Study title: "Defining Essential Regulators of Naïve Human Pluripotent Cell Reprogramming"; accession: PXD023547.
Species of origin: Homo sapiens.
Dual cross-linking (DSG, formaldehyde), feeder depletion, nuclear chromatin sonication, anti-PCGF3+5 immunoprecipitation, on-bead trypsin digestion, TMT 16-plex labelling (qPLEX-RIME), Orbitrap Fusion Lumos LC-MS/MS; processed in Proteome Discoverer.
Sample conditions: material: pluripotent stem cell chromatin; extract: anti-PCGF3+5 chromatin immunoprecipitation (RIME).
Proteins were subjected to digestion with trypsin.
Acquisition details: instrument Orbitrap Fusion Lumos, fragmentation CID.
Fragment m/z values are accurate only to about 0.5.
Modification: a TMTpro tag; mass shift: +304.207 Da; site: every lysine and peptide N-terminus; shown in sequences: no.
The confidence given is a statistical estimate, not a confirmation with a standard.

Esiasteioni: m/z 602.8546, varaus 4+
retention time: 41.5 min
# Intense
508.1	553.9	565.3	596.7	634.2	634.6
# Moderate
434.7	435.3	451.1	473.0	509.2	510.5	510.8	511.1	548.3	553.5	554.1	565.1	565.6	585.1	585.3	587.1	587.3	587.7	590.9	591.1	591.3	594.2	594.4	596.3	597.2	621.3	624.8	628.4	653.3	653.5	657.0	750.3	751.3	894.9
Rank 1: AEKVHELNEEIGK - 0.95
Modified residues: only the fixed ones
Monoisotopic mass: 2407.3893 Da
Mass error: +0.0 ppm
Organism: Homo sapiens
Neutral mass: 2407.389 Da
Order taken from the database: A1-H5, L7-E9
Assigned peaks: 451.1: y1, 508.1: y2, 621.3: y3, 750.3: y4, 553.9: y7++, 587.3: b5++, 596.7: b10+++, 634.2: b11+++, 509.2: y2 isotope